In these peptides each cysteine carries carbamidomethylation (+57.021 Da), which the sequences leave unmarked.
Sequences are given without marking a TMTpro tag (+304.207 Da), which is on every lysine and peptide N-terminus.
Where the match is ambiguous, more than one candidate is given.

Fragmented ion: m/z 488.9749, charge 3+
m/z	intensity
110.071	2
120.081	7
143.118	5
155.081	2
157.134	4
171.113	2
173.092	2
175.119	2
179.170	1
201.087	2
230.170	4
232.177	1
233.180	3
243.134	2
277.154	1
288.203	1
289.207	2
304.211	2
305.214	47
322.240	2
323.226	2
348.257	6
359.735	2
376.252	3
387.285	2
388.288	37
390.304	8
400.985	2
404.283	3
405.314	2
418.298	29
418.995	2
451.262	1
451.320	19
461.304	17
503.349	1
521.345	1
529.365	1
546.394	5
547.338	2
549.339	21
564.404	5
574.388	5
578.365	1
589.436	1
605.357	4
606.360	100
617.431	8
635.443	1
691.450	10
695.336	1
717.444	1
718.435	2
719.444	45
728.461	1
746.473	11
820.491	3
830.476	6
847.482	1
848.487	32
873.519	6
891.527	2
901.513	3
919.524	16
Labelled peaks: -
Hits: none found
Precursor neutral mass: 1463.903 Da

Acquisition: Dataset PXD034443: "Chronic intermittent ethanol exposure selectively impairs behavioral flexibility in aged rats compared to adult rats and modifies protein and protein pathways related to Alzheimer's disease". The sample originates from Rattus norvegicus. Conditions of this sample: material: hippocampus; time: aged (70 weeks old at start); tmt mix: ethanol gavage and water gavage rats; fraction: 5. The proteins had been digested by trypsin. Tandem mass spectra were obtained on Q Exactive HF.